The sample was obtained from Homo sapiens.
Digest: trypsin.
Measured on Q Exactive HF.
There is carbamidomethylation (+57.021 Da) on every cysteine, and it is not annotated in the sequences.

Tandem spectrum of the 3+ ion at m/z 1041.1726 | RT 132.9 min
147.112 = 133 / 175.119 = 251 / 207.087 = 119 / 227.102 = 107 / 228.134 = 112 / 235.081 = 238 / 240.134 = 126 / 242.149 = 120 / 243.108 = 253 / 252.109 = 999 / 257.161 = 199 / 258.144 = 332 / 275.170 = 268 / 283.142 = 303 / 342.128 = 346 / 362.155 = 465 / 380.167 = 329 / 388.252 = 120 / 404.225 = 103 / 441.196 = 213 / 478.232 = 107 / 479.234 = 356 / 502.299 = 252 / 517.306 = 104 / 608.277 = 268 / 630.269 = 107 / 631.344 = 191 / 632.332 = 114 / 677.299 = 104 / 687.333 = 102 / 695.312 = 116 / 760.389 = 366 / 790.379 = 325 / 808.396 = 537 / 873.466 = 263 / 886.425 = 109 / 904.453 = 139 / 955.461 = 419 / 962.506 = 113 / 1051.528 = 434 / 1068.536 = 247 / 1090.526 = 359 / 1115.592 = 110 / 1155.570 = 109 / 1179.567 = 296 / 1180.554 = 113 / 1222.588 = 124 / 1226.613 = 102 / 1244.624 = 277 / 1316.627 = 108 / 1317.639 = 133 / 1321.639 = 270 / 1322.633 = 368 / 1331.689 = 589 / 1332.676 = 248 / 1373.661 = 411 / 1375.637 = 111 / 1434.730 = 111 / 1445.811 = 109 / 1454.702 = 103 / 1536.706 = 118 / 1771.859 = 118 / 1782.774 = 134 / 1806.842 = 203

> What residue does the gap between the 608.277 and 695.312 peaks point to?
The spacing comes out at 87.035. That corresponds to serine (S), residue mass 87.032.

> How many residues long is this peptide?
A total of 26 residues.

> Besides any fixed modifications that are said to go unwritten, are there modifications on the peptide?
The answer is no.

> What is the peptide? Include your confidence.
#1 HNQVESIFLSAIDMYGHQFCIENLQK (confident)

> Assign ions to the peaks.
147.112,y1
275.170,y2
388.252,y3
502.299,y4
631.344,y5
904.453,y7
1051.528,y8
1179.567,y9
1316.627,y10
1373.661,y11
687.333,y11^2
1536.706,y12
1782.774,y14
252.109,b2
380.167,b3
479.234,b4
608.277,b5
695.312,b6
808.396,b7
955.461,b8
478.232,b8^2
1068.536,b9
1155.570,b10
1226.613,b11
1454.702,b13
257.161,y2-H2O
258.144,y2-NH3
235.081,b2-NH3
362.155,b3-H2O
677.299,b6-H2O
790.379,b7-H2O
1180.554,b20-H2O^2
228.134,internal QV
242.149,internal LQ
243.108,internal NQ
1317.639,y10 13C

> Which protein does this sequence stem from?
Acetyl-CoA carboxylase 1 (ACACA, Q13085), residues 1097 to 1122.

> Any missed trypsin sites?
No missed cleavages.

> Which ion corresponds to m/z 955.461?
The signal at m/z 955.461 corresponds to b8, namely the first 8 residues (HNQVESIF), charge 1+.